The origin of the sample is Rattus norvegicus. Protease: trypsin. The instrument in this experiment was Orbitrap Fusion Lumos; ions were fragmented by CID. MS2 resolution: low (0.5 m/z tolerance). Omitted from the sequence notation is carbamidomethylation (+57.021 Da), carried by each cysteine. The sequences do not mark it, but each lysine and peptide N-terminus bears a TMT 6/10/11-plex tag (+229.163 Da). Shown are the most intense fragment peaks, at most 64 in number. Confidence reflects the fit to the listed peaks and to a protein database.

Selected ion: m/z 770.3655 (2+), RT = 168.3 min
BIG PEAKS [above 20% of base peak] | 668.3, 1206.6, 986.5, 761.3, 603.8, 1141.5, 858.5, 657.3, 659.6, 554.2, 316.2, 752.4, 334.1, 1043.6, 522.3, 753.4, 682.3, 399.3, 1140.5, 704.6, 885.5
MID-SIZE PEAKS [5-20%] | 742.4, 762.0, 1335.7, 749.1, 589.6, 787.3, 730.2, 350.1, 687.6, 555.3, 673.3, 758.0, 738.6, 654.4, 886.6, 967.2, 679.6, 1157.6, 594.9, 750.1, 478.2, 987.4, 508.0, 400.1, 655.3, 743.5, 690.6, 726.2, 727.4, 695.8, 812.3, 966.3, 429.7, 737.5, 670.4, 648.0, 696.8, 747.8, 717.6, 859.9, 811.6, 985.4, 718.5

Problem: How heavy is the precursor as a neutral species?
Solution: By the relation M = (m/z − 1.00728) × 2, M is 1538.716 Da.

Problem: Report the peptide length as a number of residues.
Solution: Number of residues: 11.

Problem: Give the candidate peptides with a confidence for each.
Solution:
  LDSQNAQGYEW - very strong, 99%

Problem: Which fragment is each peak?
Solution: [(334.1, "y2"), (554.2, "y4"), (682.3, "y5"), (753.4, "y6"), (673.3, "b4"), (787.3, "b5"), (858.5, "b6"), (986.5, "b7"), (1043.6, "b8"), (1206.6, "b9"), (1335.7, "b10"), (316.2, "y2-18"), (761.3, "prec-18^2+"), (555.3, "y4 13C"), (987.4, "b7 13C")]

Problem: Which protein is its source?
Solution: Twinfilin-1 (Twf1, Q5RJR2), residues 73 to 83.

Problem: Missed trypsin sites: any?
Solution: No missed cleavages.